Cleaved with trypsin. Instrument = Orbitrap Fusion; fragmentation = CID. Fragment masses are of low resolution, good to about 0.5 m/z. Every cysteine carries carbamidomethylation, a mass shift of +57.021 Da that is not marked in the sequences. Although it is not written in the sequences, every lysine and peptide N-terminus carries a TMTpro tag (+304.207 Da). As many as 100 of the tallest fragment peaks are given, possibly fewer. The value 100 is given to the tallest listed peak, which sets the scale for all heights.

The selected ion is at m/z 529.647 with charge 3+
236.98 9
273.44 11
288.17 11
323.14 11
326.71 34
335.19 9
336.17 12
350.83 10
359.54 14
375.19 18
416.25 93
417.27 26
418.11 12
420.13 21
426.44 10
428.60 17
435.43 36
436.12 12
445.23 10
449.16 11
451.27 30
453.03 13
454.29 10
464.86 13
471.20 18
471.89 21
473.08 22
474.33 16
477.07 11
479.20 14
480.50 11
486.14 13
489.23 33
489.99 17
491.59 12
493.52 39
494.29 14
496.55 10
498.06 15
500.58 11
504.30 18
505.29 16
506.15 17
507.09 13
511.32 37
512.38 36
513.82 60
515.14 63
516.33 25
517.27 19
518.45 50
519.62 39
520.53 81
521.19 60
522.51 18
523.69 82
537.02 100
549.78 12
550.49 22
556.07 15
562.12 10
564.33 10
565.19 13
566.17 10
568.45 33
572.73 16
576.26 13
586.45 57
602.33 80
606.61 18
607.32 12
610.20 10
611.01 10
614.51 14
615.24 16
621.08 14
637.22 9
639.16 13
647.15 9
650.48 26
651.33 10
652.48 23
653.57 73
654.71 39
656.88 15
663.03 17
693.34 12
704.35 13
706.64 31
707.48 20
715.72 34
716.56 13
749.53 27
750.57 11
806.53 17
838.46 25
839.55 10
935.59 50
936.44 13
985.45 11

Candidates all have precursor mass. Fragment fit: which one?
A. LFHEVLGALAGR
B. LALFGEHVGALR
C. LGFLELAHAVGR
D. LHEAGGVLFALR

B, i.e. LALFGEHVGALR. How many b and y ions does each candidate match? 8 for A, 22 for B, 4 for C and 9 for D.

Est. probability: 99%
Explained peaks: 288.17 (y2+), 326.71 (y6++), 416.25 (y4+), 417.27 (y4+ isotope), 489.23 (b2+), 493.52 (y9++), 515.14 (y5+), 516.33 (y5+ isotope), 523.69 (p-H2O+++), 537.02 (b7++), 549.78 (y10++), 586.45 (b8++), 602.33 (b3+), 650.48 (b10++), 652.48 (y6+), 749.53 (b4+), 750.57 (b4+ isotope), 806.53 (b5+), 838.46 (y8+), 839.55 (y8+ isotope), 935.59 (b6+), 936.44 (b6+ isotope), 985.45 (y9+)